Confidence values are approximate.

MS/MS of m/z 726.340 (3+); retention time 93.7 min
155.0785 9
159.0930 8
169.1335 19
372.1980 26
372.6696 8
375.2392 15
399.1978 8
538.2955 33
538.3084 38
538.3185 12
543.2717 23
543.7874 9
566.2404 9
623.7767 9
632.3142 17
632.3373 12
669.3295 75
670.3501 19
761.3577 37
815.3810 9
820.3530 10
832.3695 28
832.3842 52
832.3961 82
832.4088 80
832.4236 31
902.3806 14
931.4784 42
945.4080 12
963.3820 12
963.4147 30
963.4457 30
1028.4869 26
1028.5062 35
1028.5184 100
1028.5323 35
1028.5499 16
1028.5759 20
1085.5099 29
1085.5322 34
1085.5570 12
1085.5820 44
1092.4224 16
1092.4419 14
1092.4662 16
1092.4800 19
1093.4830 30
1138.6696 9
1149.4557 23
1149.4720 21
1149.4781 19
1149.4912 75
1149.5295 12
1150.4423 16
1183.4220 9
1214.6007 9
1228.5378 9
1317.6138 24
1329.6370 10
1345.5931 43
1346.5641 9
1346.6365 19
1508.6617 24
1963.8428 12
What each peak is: 372.1980 = b3; 372.6696 = b6-NH3 2+; 375.2392 = y3; 538.2955 = y4; 543.2717 = y9 2+; 566.2404 = b10-H2O 2+; 623.7767 = b11 2+; 632.3142 = b5; 669.3295 = y5; 761.3577 = b6; 815.3810 = y6-NH3; 820.3530 = b14 2+; 832.3961 = y6; 931.4784 = y7; 945.4080 = b8-H2O; 963.4147 = b8; 1028.5184 = y8; 1085.5570 = y9; 1092.4662 = b9; 1149.4781 = b10; 1214.6007 = y10; 1228.5378 = b11-H2O; 1329.6370 = y11; 1345.5931 = b12; 1508.6617 = b13
Possible identities:
1. TRNPYESDEGPVYMYLSR	99%
Calculated mass: 2175.9895 Da
Backbone bonds with an ion: 12 of 17
Protein: Trematode PH-like domain-containing protein (D915_001584, A0A4E0RYY9)
Protein positions: 278-295
Measured neutral mass: 2175.998 Da
Order not fixed by the main ion series: T1-N3, P4-Y5, L16-R18

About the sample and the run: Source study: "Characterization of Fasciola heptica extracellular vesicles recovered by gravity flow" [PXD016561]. The sample analysed here came from Fasciola hepatica. The sample: material: extracellular vesicles from excretory-secretory products; time: adult stage, 5 h culture; extract: gravity flow dialysis isolation. Proteins were subjected to digestion with trypsin.